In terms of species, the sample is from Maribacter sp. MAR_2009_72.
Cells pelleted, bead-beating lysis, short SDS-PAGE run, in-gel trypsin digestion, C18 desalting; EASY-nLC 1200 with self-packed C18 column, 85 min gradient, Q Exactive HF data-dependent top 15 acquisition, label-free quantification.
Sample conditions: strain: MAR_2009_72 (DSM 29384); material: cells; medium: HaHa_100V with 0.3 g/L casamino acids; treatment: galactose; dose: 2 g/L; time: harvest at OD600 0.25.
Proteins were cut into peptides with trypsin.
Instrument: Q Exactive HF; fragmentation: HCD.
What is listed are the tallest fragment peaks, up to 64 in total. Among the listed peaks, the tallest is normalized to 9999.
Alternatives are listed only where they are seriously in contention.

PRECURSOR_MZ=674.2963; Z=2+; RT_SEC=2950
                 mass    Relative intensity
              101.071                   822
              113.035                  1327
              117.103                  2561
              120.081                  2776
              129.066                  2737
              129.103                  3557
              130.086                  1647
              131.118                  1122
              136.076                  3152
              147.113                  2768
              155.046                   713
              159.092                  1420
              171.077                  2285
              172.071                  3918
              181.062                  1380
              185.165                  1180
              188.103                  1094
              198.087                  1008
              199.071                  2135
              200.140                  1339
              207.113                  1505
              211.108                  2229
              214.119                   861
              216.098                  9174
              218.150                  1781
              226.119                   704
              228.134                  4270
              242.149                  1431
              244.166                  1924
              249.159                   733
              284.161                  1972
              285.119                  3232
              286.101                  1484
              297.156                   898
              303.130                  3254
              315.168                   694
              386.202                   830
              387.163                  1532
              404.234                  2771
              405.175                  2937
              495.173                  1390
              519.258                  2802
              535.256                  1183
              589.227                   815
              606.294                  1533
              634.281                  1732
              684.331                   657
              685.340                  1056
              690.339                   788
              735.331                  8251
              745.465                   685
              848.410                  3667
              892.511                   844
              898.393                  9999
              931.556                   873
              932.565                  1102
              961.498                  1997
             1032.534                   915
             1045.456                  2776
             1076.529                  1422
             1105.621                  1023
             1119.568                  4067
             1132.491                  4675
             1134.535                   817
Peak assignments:
898.393 y7
216.098 b2
735.331 y6
1132.491 y9
129.103 y1-H2O
303.130 b3
285.119 b3-H2O
136.076 Y immonium
519.258 y4
120.081 F immonium
1045.456 y8
404.234 y3
147.113 y1
199.071 b2-NH3
218.150 y2
634.281 y5
130.086 y1-NH3
286.101 b3-NH3
159.092 W immonium
495.173 YTDD internal
200.140 y2-H2O
188.103 a2
198.087 b2-H2O
Matches: {"TNSFYTDDWAK": 0.99}
Monoisotopic mass: 1346.5779 Da; Precursor error: +0.1 ppm; Share of listed intensity explained: 54%; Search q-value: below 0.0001
Likely co-fragmented peptide: VQSALLEAMQEK, charge 2, m/z 673.85; its peaks: b2 228.134, b3 315.168, b4 386.202, y4 535.256, y5 606.294, y8 961.498, y9 1032.534, y10 1119.568